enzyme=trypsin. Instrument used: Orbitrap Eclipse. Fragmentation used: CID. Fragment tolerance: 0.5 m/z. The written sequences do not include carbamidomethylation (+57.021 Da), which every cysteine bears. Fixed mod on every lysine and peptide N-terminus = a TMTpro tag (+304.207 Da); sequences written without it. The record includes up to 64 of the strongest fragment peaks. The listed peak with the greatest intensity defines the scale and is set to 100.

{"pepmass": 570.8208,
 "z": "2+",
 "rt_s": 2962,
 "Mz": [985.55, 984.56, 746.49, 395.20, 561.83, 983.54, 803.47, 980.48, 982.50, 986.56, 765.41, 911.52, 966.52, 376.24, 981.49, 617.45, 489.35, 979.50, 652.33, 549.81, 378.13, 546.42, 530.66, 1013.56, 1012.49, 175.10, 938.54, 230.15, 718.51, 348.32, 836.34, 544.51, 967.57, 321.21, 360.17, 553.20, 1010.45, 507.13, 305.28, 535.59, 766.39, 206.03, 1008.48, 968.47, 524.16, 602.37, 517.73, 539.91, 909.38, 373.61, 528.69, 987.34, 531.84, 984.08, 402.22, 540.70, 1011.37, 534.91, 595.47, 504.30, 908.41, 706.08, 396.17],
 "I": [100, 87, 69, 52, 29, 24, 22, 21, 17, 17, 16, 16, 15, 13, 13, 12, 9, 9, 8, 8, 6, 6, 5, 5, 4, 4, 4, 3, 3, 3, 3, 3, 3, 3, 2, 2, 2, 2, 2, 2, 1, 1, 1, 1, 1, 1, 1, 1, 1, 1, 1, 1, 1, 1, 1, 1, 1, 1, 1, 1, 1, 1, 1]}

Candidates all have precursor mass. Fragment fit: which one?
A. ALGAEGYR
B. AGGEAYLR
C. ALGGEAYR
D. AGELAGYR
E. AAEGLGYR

The answer is ALGAEGYR, option A.

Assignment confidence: high, 99%
Annotated peaks: y1+ (175.10), y2-NH3+ (321.21), a1+ (348.32), b1+ (376.24), y3-NH3+ (378.13), y3+ (395.20), y3+ 13C (396.17), b2+ (489.35), b3+ (546.42), precursor-H2O++ (561.83), b4+ (617.45), y6+ (652.33), a5+ (718.51), b5+ (746.49), y7+ (765.41), y7+ 13C (766.39), b6+ (803.47), a7+ (938.54), b7+ (966.52), b7+ 13C (967.57)